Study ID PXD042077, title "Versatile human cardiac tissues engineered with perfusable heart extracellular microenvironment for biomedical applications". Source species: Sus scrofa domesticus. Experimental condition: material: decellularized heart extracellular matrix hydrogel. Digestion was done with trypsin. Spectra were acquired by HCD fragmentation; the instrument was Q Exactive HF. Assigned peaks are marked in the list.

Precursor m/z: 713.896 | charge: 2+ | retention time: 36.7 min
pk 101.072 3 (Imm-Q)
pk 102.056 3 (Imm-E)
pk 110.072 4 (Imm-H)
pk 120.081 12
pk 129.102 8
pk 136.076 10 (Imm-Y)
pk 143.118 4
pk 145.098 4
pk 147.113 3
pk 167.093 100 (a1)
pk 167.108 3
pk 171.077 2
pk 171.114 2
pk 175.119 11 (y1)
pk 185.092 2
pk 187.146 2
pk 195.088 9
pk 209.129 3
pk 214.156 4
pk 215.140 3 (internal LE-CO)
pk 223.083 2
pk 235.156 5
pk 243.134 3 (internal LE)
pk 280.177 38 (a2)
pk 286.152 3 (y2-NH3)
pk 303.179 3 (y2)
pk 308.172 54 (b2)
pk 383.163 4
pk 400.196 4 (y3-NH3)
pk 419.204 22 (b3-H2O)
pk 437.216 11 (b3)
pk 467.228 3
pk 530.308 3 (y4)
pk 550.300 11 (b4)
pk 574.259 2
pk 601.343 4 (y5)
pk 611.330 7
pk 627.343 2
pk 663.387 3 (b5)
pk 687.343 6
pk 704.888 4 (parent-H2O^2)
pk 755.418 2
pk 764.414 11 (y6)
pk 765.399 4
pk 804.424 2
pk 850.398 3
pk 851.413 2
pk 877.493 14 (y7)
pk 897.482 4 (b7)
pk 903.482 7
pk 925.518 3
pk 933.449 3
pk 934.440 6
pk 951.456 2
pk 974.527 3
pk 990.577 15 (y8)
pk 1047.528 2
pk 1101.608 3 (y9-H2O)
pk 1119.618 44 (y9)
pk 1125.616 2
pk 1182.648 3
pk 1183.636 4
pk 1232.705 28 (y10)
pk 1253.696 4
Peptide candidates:
#1 H(cam)LEIIYAINQR, probability 65%
#2 (cam)-HLEIIYAINQR, probability 20%
Neutral mass: 1425.777 Da